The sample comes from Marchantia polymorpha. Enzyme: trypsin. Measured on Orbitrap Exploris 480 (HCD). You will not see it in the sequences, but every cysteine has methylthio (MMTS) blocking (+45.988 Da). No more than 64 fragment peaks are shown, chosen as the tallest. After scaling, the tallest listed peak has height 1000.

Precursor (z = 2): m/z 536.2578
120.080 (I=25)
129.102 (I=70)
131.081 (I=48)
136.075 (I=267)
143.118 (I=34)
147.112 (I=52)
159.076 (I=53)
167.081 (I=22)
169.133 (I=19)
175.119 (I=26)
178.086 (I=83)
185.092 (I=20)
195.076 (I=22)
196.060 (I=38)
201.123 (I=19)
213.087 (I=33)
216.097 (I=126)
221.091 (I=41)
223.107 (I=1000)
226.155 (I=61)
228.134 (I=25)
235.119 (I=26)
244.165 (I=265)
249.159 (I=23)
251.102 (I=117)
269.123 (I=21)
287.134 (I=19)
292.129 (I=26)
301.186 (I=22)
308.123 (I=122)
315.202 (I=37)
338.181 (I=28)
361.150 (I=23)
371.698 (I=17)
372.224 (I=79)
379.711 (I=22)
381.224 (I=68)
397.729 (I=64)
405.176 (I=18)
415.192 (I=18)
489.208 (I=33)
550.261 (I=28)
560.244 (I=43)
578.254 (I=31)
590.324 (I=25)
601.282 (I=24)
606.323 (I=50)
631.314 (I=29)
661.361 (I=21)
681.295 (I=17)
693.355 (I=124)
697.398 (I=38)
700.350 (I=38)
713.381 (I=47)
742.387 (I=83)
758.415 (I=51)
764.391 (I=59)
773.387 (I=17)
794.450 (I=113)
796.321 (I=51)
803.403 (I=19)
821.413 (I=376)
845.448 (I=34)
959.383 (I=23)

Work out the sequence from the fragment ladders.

Precursor neutral mass is 1070.501 Da (m/z 536.2578, charge state 2+).

Start at 19.018 (water plus a proton) and follow the y series from the C-terminus:
y1 147.112: +128.094 = K
y2 244.165: +97.053 = P
y3 315.202: +71.037 = A
y4 372.224: +57.022 = G
y6 606.323: +234.099 = a gap that may be A + Y, or F + S, or H + P (this step gives no order)
y7 693.355: +87.032 = S
y8 764.391: +71.036 = A
y9 821.413: +57.022 = G
Delta mass, final y ion to intact peptide (MH+): 250.10 = a gap that may be S + Y (this step gives no order)

b series, reading in from the N-terminus, initial value a proton (1.007):
b2 251.102: +250.095 = a gap that may be S + Y (this step gives no order)
b3 308.123: +57.021 = G

The steps fix <250.095>GAS<234.099>GAPK, where a mass stands for residues that they leave open.

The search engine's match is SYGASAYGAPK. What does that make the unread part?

Gap 250.095 -> SY (250.095)
Gap 234.099 -> AY (234.100)
Whole peptide: calculated 1070.503 Da, measured 1070.501.

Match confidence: near certain, 99%
What each peak is: 147.112 = y1 | 244.165 = y2 | 315.202 = y3 | 372.224 = y4 | 606.323 = y6 | 693.355 = y7 | 764.391 = y8 | 821.413 = y9 | 251.102 = b2 | 308.123 = b3 | 129.102 = y1-H2O | 226.155 = y2-H2O | 803.403 = y9-H2O | 361.150 = b4-H2O | 223.107 = a2 | 131.081 = int. AS-CO | 159.076 = int. AS | 216.097 = int. GAS | 221.091 = int. YG | 287.134 = int. GASA | 292.129 = int. YGA | 136.075 = immonium Y